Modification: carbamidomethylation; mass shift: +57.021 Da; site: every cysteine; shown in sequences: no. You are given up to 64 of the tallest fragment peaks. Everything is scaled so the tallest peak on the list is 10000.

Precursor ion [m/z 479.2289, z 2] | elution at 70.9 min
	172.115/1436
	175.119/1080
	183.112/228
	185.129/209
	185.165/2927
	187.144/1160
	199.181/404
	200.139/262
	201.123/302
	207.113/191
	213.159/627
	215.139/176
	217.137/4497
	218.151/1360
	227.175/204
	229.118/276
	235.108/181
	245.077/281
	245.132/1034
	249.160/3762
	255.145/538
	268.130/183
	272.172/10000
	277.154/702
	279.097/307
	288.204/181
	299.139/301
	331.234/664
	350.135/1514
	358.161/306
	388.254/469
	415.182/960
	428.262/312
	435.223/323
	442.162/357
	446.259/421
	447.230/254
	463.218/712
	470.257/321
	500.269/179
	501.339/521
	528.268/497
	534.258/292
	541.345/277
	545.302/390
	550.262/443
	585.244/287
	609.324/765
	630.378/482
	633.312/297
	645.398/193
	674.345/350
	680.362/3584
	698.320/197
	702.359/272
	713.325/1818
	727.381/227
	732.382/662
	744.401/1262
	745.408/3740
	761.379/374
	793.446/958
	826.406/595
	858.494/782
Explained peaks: y2 = 272.172 | a2 = 217.137 | y5 = 713.325 | y1 = 175.119 | b2 = 245.132 | y6 = 826.406 | y2-NH3 = 255.145 | y4 = 550.262 | internal YYD = 442.162
Potential peptides:
1. MLYYDPR: 99%
Formula: C44H64N10O12S | Error: +0.7 ppm | Cleavages seen: 5 of 6 | Order not shown by the fragments: Y4-D5
Apparently also in the isolation window: VIDELGIAK/2 at m/z 479.28, with b2 = 213.159 | y2 = 218.151 | y3 = 331.234 | y4 = 388.254 | y5 = 501.339 | y6 = 630.378 | y7 = 745.408 | y8 = 858.494

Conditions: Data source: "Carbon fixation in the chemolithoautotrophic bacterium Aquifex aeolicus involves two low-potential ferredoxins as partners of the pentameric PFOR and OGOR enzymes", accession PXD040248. Sample organism: Aquifex aeolicus. Conditions of this sample: strain: VF5; material: cells; medium: SME mineral medium with thiosulfate under H2/CO2; time: late exponential phase; extract: total protein extract (5% SDS), S-Trap digestion. For digestion, trypsin was used. MS2 spectra: HCD, acquired on Q Exactive.